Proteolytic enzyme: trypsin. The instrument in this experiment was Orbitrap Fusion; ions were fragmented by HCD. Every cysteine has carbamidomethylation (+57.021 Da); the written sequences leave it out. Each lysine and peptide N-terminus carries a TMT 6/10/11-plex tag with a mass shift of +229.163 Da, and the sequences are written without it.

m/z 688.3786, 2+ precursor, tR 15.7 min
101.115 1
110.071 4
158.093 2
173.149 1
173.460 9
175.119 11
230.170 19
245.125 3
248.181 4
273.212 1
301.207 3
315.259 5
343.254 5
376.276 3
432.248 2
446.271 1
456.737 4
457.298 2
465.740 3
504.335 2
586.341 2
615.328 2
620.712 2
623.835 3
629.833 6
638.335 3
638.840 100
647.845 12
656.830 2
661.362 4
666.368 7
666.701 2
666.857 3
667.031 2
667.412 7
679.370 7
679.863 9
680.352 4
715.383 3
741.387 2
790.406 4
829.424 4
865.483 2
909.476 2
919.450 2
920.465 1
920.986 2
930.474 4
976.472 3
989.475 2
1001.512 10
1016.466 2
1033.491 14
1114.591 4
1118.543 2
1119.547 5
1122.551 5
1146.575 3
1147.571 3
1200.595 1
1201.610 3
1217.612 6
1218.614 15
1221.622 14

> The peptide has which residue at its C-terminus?
The residue is arginine (R).

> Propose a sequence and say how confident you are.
{"INEENTAISR": "high"}

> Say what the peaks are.
158.093 y1-NH3, 175.119 y1, 230.170 tag ion, 245.125 y2-NH3, 315.259 a1, 343.254 b1, 446.271 y4, 457.298 b2, 586.341 b3, 661.362 y6, 679.370 parent-H2O++, 679.863 parent-NH3++, 715.383 b4, 790.406 y7, 829.424 b5, 919.450 y8, 930.474 b6, 1001.512 b7, 1016.466 y9-NH3, 1033.491 y9, 1114.591 b8

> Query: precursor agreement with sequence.
The theoretical m/z is 688.3726, which gives an error of +8.8 ppm.

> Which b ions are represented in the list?
b1, b2, b3, b4, b5, b6, b7 and b8.

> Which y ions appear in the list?
y1, y4, y6, y7, y8 and y9.